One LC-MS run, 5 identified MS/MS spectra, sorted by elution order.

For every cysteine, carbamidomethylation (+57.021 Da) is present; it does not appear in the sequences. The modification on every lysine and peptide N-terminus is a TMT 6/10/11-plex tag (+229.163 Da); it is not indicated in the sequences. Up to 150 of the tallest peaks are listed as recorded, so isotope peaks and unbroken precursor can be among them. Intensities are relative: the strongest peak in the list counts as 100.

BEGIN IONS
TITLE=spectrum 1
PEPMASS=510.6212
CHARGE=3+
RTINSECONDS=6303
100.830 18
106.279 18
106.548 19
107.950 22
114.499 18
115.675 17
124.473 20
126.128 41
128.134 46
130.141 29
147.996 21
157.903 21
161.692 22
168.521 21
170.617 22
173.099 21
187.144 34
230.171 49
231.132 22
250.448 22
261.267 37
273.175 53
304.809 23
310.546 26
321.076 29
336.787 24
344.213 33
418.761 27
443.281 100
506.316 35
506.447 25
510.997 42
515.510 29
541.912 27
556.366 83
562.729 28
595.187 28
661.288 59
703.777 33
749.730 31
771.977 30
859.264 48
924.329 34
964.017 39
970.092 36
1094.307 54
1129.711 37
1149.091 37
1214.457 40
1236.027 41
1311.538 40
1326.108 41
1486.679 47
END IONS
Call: NVIVTIDQENR
Est. probability: 90%
Modified residues: only the fixed ones
Formula: C62[13C]4H113N18[15N]O22
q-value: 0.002
Order taken from the database: V4-I6, D7-R11
Peak labels: 126.128 (tag reporter), 128.134 (tag reporter), 130.141 (tag reporter), 230.171 (intact tag), 344.213 (b1+), 443.281 (b2+), 556.366 (b3+), 661.288 (y5+)

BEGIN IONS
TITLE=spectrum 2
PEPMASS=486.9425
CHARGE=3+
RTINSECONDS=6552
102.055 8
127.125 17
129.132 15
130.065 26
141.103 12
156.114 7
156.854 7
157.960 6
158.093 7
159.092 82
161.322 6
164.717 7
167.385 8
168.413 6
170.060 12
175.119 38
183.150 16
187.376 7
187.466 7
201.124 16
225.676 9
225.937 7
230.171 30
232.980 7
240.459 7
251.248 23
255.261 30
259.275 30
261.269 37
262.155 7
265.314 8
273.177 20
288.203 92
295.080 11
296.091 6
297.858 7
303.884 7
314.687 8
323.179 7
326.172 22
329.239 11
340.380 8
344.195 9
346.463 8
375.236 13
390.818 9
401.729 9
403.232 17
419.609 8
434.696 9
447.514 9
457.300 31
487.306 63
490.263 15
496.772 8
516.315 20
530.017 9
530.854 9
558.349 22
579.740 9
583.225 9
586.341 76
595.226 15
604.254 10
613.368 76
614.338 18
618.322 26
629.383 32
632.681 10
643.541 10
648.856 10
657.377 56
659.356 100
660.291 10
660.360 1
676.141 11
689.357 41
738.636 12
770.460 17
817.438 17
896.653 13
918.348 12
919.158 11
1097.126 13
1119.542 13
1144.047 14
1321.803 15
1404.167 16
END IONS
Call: VQEALAQDISR
Est. probability: 99%
Modified residues: only the fixed ones
Formula: C59[13C]4H108N17[15N]O21
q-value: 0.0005
Taxon: Mytilus galloprovincialis
Order taken from the database: none
Peak labels: 102.055 (imm(E)), 127.125 (tag reporter), 129.132 (tag reporter), 158.093 (y1-NH3+), 175.119 (y1+), 230.171 (intact tag), 262.155 (y2+), 329.239 (b1+), 375.236 (y3+), 401.729 (y7++), 457.300 (b2+), 490.263 (y4+), 558.349 (a3+), 586.341 (b3+), 618.322 (y5+), 629.383 (a4+), 657.377 (b4+), 689.357 (y6+), 770.460 (b5+)

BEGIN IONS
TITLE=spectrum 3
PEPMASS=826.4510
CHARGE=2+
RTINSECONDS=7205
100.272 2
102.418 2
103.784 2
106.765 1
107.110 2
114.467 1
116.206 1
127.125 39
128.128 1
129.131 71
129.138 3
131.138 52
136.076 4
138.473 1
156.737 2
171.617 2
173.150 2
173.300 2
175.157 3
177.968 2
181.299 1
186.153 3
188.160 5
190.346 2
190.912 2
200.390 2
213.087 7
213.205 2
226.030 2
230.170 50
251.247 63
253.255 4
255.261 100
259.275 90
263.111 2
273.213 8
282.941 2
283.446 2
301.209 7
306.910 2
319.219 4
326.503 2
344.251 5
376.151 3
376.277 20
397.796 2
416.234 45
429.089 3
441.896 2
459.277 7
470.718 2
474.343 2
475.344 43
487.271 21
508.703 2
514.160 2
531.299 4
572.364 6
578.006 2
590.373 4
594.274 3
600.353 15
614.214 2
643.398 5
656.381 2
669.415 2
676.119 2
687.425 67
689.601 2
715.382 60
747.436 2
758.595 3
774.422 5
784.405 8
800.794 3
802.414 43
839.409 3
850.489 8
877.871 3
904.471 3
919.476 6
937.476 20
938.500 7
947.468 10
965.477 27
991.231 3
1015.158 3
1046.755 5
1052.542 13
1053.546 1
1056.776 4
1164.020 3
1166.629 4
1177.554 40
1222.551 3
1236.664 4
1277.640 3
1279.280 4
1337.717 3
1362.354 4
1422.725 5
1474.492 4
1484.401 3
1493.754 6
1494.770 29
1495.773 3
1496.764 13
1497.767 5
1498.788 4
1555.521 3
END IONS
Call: ADALDSYPDVK
Est. probability: 99%
Modified residues: only the fixed ones
Formula: C68[13C]8H120N14[15N]2O24
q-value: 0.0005
Taxon: Mytilus galloprovincialis
Order taken from the database: none
Peak labels: 127.125 (tag reporter), 128.128 (tag reporter), 129.131 (tag reporter), 129.138 (tag reporter), 131.138 (tag reporter), 136.076 (imm(Y)), 213.087 (internal PD), 230.170 (intact tag), 273.213 (a1+), 301.209 (b1+), 376.151 (internal YPD), 376.277 (y1+), 416.234 (b2+), 459.277 (a3+), 475.344 (y2+), 487.271 (b3+), 572.364 (y3-H2O+), 590.373 (y3+), 600.353 (b4+), 669.415 (y4-H2O+), 687.425 (y4+), 715.382 (b5+), 774.422 (a6+), 784.405 (b6-H2O+), 802.414 (b6+), 850.489 (y5+), 947.468 (b7-H2O+), 965.477 (b7+), 1052.542 (y7+), 1053.546 (y7+ isotope), 1177.554 (b9+), 1236.664 (y9+)

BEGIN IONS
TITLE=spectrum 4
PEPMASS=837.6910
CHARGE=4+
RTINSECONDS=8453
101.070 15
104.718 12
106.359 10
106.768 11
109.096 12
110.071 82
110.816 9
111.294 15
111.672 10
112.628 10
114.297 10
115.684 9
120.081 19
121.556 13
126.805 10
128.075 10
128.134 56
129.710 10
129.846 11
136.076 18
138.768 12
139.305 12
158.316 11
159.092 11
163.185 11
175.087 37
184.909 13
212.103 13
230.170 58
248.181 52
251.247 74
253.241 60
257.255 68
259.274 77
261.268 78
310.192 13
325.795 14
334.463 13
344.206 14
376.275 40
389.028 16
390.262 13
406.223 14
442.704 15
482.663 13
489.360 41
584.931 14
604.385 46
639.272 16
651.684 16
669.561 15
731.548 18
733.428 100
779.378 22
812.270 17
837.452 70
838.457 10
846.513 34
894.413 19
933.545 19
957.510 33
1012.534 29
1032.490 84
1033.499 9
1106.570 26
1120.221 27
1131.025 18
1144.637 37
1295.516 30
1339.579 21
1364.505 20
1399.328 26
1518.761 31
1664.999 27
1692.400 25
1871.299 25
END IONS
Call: IRDDLDDKSDDLEQSPNSLEDLK
Est. probability: 90%
Modified residues: only the fixed ones
Formula: C133[13C]12H238N33[15N]3O53
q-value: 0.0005
Order taken from the database: I1-D6, D7-S15, P16-N17
Peak labels: 101.070 (imm(Q)), 128.134 (tag reporter), 230.170 (intact tag), 376.275 (y1+), 489.360 (y2+), 604.385 (y3+), 733.428 (y4+), 846.513 (y5+), 933.545 (y6+), 957.510 (b6+), 1144.637 (y8+)

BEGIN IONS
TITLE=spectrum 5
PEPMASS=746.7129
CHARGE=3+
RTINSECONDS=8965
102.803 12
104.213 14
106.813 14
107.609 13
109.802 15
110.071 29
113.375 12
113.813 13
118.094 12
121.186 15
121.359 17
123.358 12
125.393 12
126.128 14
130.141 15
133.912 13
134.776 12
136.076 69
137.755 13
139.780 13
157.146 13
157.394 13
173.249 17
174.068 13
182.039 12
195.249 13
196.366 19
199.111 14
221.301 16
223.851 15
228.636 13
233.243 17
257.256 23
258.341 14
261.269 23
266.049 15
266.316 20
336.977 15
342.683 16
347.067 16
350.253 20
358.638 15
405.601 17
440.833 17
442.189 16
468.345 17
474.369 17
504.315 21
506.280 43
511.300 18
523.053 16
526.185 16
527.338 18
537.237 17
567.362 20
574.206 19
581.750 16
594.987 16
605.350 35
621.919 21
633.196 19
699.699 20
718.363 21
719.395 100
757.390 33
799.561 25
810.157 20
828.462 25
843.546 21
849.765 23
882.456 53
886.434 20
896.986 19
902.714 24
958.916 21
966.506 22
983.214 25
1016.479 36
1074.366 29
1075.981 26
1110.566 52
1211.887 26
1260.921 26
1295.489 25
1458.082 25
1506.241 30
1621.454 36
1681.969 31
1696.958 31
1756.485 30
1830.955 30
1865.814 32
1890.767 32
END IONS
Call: FEVNYLDIEETSHSGLR
Est. probability: 90%
Modified residues: only the fixed ones
Formula: C96[13C]4H153N24[15N]O33
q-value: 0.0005
Order taken from the database: F1-E2, L6-D7, I8-E9, T11-R17
Peak labels: 110.071 (imm(H)), 126.128 (tag reporter), 130.141 (tag reporter), 136.076 (imm(Y)), 506.280 (b2+), 605.350 (b3+), 719.395 (b4+), 757.390 (y7+), 882.456 (b5+), 886.434 (y8+), 1110.566 (b7+)

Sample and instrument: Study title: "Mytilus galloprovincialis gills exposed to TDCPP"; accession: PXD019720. Material from Mytilus galloprovincialis was analysed. The sample: run type: fraction series; material: gills; mixed conditions: control, solvent control (acetone) and TDCPP 10 µg/L at 7 and 28 days; extract: high pH reversed-phase peptide fraction; fraction: fraction 3. The digest was prepared with trypsin. Tandem mass spectra were obtained on LTQ Orbitrap Elite.